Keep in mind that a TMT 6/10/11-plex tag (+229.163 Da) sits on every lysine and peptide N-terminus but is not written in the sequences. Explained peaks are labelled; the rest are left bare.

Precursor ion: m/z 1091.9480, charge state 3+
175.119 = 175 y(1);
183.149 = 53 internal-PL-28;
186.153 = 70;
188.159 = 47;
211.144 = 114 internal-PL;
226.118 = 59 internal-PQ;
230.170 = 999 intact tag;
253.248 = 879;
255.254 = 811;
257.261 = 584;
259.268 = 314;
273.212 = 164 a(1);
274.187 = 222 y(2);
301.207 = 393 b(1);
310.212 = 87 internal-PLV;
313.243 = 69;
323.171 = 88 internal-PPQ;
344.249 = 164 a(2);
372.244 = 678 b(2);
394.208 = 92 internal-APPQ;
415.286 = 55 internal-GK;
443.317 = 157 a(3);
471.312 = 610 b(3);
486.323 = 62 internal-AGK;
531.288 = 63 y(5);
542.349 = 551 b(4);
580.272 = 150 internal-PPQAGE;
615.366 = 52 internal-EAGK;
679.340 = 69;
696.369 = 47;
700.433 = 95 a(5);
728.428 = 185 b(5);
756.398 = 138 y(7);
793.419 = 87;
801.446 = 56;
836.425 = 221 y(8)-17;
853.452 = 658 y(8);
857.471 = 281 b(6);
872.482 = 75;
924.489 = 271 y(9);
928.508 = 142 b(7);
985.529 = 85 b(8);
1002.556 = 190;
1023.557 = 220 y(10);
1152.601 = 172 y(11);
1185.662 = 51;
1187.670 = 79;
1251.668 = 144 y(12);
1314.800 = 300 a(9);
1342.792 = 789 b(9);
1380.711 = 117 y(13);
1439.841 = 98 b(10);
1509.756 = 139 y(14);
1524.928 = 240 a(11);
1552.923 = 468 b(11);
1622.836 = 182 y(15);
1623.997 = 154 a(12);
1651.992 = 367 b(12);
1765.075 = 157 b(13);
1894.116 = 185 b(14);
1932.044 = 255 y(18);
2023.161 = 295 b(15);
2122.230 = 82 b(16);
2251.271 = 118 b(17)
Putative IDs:
  AAVAWEAGKPLVIEEVEVAPPQAGEVR	0.99
Calculated mass: 3272.8175 Da; Error: +1.4 ppm; Bond coverage: 23 of 26; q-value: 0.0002; Measured neutral mass: 3272.822 Da; Residues the ladder does not order: P21-Q22, A23-E25

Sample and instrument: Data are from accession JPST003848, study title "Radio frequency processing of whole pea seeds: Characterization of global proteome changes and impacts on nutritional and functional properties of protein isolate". Source species: Lathyrus oleraceus subsp. oleraceus. Proteolysis: trypsin. Spectra were acquired on Q Exactive.